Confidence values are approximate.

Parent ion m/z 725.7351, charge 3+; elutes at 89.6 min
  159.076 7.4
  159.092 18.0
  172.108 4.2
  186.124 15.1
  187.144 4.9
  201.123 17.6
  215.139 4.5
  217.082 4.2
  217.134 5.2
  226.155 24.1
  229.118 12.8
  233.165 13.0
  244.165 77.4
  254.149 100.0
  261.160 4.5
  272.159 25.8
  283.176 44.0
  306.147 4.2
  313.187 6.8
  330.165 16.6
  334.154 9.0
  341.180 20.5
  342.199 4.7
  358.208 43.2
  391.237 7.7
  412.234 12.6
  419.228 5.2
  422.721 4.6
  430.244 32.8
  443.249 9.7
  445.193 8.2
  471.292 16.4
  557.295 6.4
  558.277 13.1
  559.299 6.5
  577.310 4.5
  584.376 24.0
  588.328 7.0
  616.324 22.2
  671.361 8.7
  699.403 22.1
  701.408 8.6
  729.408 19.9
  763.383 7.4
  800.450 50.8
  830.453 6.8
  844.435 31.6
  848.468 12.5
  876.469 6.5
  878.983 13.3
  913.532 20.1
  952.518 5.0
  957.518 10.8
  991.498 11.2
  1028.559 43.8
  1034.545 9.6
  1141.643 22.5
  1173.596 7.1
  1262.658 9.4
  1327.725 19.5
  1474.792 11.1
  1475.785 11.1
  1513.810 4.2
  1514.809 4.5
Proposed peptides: {"GTIFPGKFWLDITDLLNPK": 0.50, "GTIFPGKFWIDITDLLNPK": 0.50}
These differ only by I and L, which have the same mass.
Measured neutral mass: 2174.183 Da
Assigned peaks under the best match: 254.149 = b3-18 | 244.165 = y2 | 800.450 = y7 | 283.176 = internal-PGK | 1028.559 = y9 | 358.208 = y3 | 430.244 = internal-FPGK | 844.435 = b15-17^2+ | 272.159 = b3 | 226.155 = y2-18 | 584.376 = y5 | 1141.643 = y10 | 616.324 = internal-PGKFW | 699.403 = y6 | 341.180 = y3-17 | 913.532 = y8 | 729.408 = internal-PGKFWL | 1327.725 = y11 | 159.092 = immonium W | 201.123 = internal-LD-28 | 330.165 = internal-DIT | 471.292 = y4 | 186.124 = internal-GK | 878.983 = y15^2+ | 233.165 = internal-IF-28 | 229.118 = internal-LD | 848.468 = b8 | 1475.785 = y12 M+1 | 1474.792 = y12 | 957.518 = b17-18^2+ | 443.249 = internal-LDIT | 1034.545 = b9 | 1262.658 = b11 | 334.154 = internal-FW | 445.193 = internal-DITD | 391.237 = a4 | 159.076 = b2 | 830.453 = y14^2+ | 419.228 = b4 | 952.518 = y16^2+ | 187.144 = internal-TI-28 | 342.199 = b7-18^2+ | 215.139 = internal-TI | 261.160 = internal-IF | 217.082 = internal-TD

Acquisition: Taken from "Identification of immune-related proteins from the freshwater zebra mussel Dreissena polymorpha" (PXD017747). Sample origin: Dreissena polymorpha. Proteolytic enzyme: trypsin. For these measurements the instrument was Q Exactive HF.